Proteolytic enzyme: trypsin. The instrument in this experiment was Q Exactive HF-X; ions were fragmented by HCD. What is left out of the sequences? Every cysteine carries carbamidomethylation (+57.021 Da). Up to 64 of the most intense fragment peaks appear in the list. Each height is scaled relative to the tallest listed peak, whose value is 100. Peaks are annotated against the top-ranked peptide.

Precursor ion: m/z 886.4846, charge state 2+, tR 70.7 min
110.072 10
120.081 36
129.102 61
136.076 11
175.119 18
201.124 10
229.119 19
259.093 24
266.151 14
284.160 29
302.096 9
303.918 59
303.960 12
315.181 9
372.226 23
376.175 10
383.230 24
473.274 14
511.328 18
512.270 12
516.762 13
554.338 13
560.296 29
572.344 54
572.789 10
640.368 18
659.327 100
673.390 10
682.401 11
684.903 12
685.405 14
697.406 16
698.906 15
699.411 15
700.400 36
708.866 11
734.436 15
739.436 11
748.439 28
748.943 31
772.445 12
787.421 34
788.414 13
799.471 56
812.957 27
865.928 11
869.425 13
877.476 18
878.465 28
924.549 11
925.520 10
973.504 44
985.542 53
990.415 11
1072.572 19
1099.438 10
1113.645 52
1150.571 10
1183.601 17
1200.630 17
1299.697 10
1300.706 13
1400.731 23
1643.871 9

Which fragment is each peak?
y(6) at 659.327, b(8) at 799.471, b(6) at 572.344, b(9) at 985.542, b(10) at 1113.645, y(8) at 973.504, b(7) at 700.400, y(7) at 787.421, b(14) 2+ M+1 at 748.943, PSV internal at 284.160, b(14) 2+ at 748.439, b(15) 2+ at 812.957, PSVV internal at 383.230, y(2)-H2O at 259.093, b(4) at 372.226, VE internal at 229.119, y(9) at 1072.572, b(12)-H2O 2+ at 640.368, prec-H2O 2+ at 877.476, y(10) at 1200.630, y(10)-NH3 at 1183.601, b(13) 2+ M+1 at 699.411, b(13) 2+ at 698.906, b(5) at 473.274, PSV-H2O internal at 266.151, y(11) M+1 at 1300.706, PSVVE internal at 512.270, b(14)-H2O 2+ at 739.436, y(3) at 376.175, VT internal at 201.124, y(11) at 1299.697, WK internal at 315.181, y(15) at 1643.871

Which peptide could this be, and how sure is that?
KSGVTVQVWKPSVVEE (prob. 99%)